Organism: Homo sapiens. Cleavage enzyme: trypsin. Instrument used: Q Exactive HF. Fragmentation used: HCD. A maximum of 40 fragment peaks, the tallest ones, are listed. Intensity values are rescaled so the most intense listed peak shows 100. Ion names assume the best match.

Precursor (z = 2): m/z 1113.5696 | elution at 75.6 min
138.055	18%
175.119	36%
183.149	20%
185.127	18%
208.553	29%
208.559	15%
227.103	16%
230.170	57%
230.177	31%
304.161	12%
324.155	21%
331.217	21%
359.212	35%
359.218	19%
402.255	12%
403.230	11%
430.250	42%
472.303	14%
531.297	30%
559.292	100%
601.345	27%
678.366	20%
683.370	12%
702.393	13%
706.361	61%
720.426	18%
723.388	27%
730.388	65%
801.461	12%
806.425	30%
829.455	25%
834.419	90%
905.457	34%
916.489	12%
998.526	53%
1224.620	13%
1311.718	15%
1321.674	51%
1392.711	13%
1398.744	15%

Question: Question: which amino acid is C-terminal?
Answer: Residue: arginine (R).

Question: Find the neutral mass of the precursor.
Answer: The calculation (m/z − 1.00728) × 2 returns 2225.125 Da.

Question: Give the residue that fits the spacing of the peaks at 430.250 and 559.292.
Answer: It works out to 129.042, which fits glutamate (E) (residue mass 129.043).

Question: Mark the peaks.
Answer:
175.119: y1 +R
304.161: y2 +E
403.230: y3 +V
998.526: y8
1224.620: y10 +PE
1321.674: y11 +P
1392.711: y12 +A
359.212: b1 +(+229.16)-E
430.250: b2 +A
559.292: b3 +E
706.361: b4 +F
834.419: b5 +Q
905.457: b6 +A
331.217: a1
402.255: a2
531.297: a3
678.366: a4
806.425: a5
227.103: internal PE
324.155: internal PPE
230.170: whole tag

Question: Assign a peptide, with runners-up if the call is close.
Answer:
- (+229.16)-EAEFQAPPEPIQQEVER [99%]

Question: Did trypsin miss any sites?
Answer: None were missed.

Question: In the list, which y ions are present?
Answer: y1, y2, y3, y8, y10, y11 and y12.